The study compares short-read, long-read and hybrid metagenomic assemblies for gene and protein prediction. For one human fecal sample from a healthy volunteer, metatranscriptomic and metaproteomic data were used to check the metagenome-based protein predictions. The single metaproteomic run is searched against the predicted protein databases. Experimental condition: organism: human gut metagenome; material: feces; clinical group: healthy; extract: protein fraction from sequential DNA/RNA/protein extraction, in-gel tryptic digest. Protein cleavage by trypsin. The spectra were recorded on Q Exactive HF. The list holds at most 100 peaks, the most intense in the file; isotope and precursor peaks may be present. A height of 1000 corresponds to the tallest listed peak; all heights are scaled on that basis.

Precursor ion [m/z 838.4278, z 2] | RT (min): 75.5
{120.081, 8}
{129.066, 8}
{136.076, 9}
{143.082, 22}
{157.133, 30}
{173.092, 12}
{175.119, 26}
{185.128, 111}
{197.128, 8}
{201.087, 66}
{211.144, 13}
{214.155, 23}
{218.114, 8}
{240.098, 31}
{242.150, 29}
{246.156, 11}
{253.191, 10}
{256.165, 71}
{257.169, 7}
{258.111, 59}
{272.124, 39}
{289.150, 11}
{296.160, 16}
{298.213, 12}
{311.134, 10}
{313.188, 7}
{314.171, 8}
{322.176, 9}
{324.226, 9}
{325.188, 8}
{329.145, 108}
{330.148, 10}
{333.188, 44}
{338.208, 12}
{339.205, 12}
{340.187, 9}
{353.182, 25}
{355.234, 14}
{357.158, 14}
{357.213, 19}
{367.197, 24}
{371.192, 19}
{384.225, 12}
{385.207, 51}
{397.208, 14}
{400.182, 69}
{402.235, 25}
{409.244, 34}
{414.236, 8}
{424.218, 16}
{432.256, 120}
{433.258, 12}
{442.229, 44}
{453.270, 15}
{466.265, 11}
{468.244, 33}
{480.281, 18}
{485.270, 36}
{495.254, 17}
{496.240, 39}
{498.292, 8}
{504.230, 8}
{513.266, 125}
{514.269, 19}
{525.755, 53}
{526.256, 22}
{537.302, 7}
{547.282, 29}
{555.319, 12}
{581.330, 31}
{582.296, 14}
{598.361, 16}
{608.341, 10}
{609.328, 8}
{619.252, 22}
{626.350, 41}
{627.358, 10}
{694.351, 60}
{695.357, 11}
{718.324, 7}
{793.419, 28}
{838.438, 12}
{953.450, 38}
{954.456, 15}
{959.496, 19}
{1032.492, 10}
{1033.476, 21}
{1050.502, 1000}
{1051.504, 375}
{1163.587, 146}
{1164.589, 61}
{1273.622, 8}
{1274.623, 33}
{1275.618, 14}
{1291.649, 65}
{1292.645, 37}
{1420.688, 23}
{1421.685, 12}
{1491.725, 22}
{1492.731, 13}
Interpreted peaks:
120.081 imm F
143.082 internal AA
157.133 a2
173.092 internal AE-28
175.119 y1
185.128 b2
201.087 internal AE
211.144 internal LP
214.155 internal QL-28
242.150 internal QL
246.156 y2
256.165 b3
257.169 b3 iso1
272.124 internal AAE
311.134 internal AEQ-18
329.145 internal AEQ
330.148 internal AEQ iso1
333.188 y3
339.205 internal QLP
353.182 internal EQL-18
357.158 internal PC(cam)V
357.213 a4
367.197 b4-18
371.192 internal EQL
385.207 b4
400.182 internal AAEQ
432.256 y4
433.258 y4 iso1
442.229 internal AEQL
468.244 internal EQLP
485.270 a5
495.254 b5-18
496.240 b5-17
504.230 internal PC(cam)VF
513.266 b5
514.269 b5 iso1
525.755 y9^2
526.256 y9^2 iso1
547.282 y5
582.296 y10^2
608.341 b6-18
609.328 b6-17
619.252 internal PC(cam)VFD
626.350 b6
627.358 b6 iso1
694.351 y6
695.357 y6 iso1
718.324 internal PC(cam)VFDV
793.419 y7
953.450 y8
954.456 y8 iso1
1032.492 y9-18
1033.476 y9-17
1050.502 y9
1051.504 y9 iso1
1163.587 y10
1164.589 y10 iso1
1274.623 y11-17
1275.618 y11-17 iso1
1291.649 y11
1292.645 y11 iso1
1420.688 y12
1421.685 y12 iso1
1491.725 y13
1492.731 y13 iso1
Peptide matches:
1. IAAEQLPC(cam)VFDVSAR (very strong)
Mods: carbamidomethylation on C8
Molecular formula: C73H118N20O23S
Theoretical neutral mass: 1674.8399 Da
Share of listed intensity explained: 87%
Bond coverage: 13 of 14
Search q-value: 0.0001
Residues the ladder does not order: I1-A2